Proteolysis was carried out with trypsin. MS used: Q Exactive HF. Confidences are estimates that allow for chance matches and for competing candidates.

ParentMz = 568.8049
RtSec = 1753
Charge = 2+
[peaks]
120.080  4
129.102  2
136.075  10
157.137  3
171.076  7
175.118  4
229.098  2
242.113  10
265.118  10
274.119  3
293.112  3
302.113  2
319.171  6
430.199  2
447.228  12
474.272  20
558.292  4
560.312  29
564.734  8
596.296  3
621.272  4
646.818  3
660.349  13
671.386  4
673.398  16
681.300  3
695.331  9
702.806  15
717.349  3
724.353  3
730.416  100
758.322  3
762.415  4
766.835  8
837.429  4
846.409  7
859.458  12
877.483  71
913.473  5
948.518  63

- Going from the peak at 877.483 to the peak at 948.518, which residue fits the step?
  Subtraction gives 71.035, which matches the residue mass of alanine (A) (71.037).

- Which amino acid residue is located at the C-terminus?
  Arginine, symbol R.

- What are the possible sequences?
  STAFGLLQGSR
Reliability: very strong

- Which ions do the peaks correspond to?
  {"y1 +R": 175.12, "y3 +GS": 319.17, "y4 +Q": 447.23, "y5 +L": 560.31, "y6 +L": 673.40, "y7 +G": 730.42, "y8 +F": 877.48, "y9 +A": 948.52, "y4-17": 430.20, "b2-18": 171.08, "b3-18": 242.11, "imm(F)": 120.08}

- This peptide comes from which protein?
  4-hydroxy-3-methylbut-2-en-1-yl diphosphate synthase (ferredoxin), chloroplastic (PPAR00522_LOCUS323, A0A7S0ULX5, Polytomella parva), residues 586 to 596.

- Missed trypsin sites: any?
  Missed sites: 0.

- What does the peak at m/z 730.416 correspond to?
  What appears at m/z 730.416 is y7, namely the last 7 residues (GLLQGSR), charge 1+.